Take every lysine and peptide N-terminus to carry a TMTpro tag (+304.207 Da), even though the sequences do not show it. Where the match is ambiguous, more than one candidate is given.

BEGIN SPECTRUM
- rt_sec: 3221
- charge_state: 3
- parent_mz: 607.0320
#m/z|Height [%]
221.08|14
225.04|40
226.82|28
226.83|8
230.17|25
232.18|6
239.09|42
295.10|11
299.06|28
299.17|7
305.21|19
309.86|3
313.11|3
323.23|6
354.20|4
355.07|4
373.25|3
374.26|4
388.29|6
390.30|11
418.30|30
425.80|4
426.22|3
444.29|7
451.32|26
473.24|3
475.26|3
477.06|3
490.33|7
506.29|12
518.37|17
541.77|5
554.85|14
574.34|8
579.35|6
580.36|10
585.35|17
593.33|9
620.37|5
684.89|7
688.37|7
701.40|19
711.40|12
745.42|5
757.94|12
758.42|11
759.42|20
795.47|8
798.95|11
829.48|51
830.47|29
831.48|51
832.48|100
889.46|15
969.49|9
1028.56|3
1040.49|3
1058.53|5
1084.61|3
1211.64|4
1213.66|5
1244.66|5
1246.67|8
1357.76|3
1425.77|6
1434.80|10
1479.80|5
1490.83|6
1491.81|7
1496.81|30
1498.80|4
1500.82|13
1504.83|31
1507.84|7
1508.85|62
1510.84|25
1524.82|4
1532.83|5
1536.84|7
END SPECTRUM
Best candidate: IKEEMEK (prob. 85%)
Monoisotopic mass: 1818.0743 Da
Precursor mass error: -0.0 ppm
Share of listed intensity explained: 16%
Bonds covered: 6 of 6
Assigned peaks: intact tag 305.21, a1 390.30, b1 418.30, b2(2+) 425.80, y1 451.32, b3(2+) 490.33, b4(2+) 554.85, y2 580.36, b5(2+) 620.37, b6(2+) 684.89, y6(2+) 701.40, y3 711.40, y5 969.49

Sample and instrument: The protease used was trypsin. Instrument | Orbitrap Fusion Lumos.